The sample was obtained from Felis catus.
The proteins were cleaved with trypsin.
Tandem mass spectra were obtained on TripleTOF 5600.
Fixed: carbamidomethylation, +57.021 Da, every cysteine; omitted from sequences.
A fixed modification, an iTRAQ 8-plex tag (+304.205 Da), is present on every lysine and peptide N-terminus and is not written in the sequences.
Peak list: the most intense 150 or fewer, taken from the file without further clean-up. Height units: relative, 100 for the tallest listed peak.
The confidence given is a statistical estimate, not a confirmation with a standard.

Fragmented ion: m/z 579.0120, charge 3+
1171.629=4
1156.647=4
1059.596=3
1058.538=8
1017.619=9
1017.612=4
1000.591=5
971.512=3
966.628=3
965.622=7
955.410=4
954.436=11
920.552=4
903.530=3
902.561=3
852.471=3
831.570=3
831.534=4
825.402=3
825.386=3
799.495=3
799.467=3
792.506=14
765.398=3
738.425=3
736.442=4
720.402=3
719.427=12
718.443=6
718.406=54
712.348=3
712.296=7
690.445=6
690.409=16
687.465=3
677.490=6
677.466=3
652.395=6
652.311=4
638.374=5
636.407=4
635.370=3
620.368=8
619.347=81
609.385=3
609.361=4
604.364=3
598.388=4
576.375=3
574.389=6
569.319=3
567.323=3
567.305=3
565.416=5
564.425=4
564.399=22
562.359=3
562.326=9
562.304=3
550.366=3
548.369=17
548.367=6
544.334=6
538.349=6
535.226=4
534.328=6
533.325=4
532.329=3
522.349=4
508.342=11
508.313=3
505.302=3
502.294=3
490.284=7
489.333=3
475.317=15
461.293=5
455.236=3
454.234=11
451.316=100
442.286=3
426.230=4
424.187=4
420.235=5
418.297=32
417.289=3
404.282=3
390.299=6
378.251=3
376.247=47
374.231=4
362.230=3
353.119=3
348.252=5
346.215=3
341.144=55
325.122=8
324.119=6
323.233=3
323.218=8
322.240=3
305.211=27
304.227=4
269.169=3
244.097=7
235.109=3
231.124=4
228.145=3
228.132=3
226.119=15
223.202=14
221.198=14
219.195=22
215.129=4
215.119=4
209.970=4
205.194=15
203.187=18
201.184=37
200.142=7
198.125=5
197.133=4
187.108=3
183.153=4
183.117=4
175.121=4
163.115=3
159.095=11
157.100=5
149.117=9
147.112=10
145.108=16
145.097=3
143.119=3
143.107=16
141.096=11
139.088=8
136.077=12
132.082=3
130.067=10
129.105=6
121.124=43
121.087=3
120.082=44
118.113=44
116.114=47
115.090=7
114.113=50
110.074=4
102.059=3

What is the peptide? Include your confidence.
AWGVPQDLIK
Probability: 99%
Other possibilities: none

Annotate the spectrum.
451.316 is y1, 564.399 is y2, 677.490 is y3, 792.506 is y4, 1017.619 is y6, 376.247 is b1, 562.326 is b2, 619.347 is b3, 718.406 is b4, 1058.538 is b7, 1171.629 is b8, 902.561 is y5-18, 903.530 is y5-17, 1000.591 is y6-17, 348.252 is a1, 534.328 is a2, 341.144 is internal PQD, 305.211 is whole tag, 114.113 is reporter ion, 116.114 is reporter ion, 118.113 is reporter ion

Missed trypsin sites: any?
No missed cleavages.